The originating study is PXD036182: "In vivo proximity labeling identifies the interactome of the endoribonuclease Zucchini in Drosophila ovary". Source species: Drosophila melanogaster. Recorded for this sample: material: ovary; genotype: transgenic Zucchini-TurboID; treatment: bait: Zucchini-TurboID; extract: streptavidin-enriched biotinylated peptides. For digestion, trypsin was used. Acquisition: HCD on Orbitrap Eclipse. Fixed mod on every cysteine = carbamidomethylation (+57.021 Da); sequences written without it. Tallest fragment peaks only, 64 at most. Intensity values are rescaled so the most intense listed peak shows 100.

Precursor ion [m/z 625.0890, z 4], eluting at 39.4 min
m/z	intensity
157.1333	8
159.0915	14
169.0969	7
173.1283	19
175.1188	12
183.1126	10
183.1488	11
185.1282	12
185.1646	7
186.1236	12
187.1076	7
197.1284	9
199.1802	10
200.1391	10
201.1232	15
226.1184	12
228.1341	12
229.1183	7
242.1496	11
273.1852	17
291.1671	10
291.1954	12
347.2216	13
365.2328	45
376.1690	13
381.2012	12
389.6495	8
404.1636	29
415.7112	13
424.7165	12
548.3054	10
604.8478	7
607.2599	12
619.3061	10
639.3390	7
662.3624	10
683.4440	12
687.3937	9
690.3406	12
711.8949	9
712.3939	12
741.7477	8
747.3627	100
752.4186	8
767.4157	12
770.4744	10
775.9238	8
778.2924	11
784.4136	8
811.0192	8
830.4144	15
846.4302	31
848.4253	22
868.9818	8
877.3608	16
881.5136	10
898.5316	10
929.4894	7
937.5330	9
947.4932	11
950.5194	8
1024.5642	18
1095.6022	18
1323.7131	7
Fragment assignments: y5 = 639.3390, y6 = 752.4186, y8 = 937.5330, y9 = 1024.5642, y10 = 1095.6022, y10++ = 548.3054, y11++ = 604.8478, y12 = 1323.7131, y12++ = 662.3624, y13++ = 711.8949, y14++ = 775.9238, y16++ = 868.9818, b7++ = 381.2012, b8 = 848.4253, b8++ = 424.7165, b9 = 947.4932, b22+++ = 784.4136, y14-NH3++ = 767.4157, b8-H2O = 830.4144, b8-H2O++ = 415.7112, b9-H2O = 929.4894, a2 = 183.1488, y13++ iso1 = 712.3939
Matches:
- PLIHANDSVQVDIASGKITDYIK [almost certain]
Theoretical neutral mass: 2496.3224 Da; Error: +1.8 ppm; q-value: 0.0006; Protein's organism: Drosophila melanogaster; Observed mass: 2496.327 Da; Specificity: one end was not made by the enzyme; Stretches of unproven order: P1-D7, G16-K17, T19-I22